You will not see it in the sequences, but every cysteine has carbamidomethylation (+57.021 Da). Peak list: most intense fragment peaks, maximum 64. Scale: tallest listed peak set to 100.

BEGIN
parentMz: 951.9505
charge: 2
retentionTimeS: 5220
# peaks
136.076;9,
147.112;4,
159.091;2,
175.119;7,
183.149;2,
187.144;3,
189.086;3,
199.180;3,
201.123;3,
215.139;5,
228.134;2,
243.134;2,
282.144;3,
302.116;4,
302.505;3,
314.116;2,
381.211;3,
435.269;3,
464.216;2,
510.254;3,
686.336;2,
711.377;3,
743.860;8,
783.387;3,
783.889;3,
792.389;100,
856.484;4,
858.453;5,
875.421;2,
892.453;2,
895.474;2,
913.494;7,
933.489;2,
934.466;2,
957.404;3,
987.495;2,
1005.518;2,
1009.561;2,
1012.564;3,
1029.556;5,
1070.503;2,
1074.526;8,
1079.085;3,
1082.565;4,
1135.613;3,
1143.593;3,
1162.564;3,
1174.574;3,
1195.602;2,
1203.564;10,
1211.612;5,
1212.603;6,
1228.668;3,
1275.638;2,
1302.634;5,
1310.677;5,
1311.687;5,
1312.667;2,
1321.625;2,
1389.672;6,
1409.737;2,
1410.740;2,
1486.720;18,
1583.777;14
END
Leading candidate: STMPPSVESEFFEFLR, 99%
Modifications: none; Theoretical neutral mass: 1901.8870 Da; Matched intensity: 60%; Bond coverage: 12 of 15; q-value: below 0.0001
Identified fragments: {"y1": 175.12, "y3": 435.27, "y5": 711.38, "y6": 858.45, "y7": 987.50, "y8": 1074.53, "y9": 1203.56, "y10": 1302.63, "y11": 1389.67, "y12": 1486.72, "y12^2": 743.86, "y13": 1583.78, "y13^2": 792.39, "b2": 189.09, "y11-H2O^2": 686.34, "y13-H2O^2": 783.39, "y13-NH3^2": 783.89, "b3-H2O": 302.12, "int(PPS)": 282.14, "int(PPSV)": 381.21, "int(PPSVE)": 510.25}

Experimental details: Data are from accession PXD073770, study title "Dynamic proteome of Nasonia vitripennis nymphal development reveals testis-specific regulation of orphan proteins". The material is from Nasonia vitripennis. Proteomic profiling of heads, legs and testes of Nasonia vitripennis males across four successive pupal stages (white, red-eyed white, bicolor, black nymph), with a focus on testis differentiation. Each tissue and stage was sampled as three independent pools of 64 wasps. Digest: trypsin. The spectra were recorded on Q Exactive HF.